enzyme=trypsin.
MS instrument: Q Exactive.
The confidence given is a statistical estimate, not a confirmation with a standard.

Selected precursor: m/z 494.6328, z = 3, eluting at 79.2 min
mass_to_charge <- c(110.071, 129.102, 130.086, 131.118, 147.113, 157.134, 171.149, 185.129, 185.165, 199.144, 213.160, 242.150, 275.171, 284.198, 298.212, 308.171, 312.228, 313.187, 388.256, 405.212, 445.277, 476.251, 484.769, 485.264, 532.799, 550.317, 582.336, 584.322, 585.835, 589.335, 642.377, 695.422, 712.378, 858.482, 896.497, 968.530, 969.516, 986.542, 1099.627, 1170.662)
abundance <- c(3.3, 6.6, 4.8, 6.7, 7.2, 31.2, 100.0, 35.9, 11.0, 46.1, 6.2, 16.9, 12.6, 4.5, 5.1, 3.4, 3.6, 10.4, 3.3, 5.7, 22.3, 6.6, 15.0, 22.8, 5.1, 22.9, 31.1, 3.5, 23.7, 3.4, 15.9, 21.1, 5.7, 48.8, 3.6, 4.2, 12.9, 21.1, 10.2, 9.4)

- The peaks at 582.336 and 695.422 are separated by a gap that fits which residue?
  Between the peaks lies a gap of 113.086, matching leucine or isoleucine (L/I), for which the residue mass is 113.084.

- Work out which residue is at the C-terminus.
  That is lysine (K).

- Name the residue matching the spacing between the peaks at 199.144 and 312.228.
  Here the gap is 113.084, a match for leucine or isoleucine (L/I) with its residue mass of 113.084.

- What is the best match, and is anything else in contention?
    VVIALQYIHGIGAK: confident

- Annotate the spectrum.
  110.071 [imm H]; 129.102 [y1-H2O+]; 130.086 [y1-NH3+]; 147.113 [y1+]; 157.134 [internal-IA-CO]; 171.149 [a2+]; 185.129 [internal-IA]; 185.165 [internal-VI-CO]; 199.144 [b2+]; 213.160 [internal-VI]; 242.150 [internal-LQ]; 275.171 [y3+]; 284.198 [internal-VIA]; 298.212 [internal-IAL]; 308.171 [internal-IHG]; 312.228 [b3+]; 313.187 [internal-ALQ]; 388.256 [y4+]; 405.212 [internal-LQY]; 445.277 [y5+]; 476.251 [internal-ALQY]; 485.264 [y9-NH3++]; 550.317 [y10++]; 582.336 [y6+]; 585.835 [y11++]; 642.377 [y12++]; 695.422 [y7+]; 858.482 [y8+]; 969.516 [y9-NH3+]; 986.542 [y9+]; 1099.627 [y10+]; 1170.662 [y11+]

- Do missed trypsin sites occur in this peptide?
  None present.

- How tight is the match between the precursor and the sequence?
  Expected m/z 494.6328; deviation 0.0 ppm.

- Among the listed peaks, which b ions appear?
  b2 and b3.

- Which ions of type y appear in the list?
  y1, y3, y4, y5, y6, y7, y8, y9, y10, y11 and y12.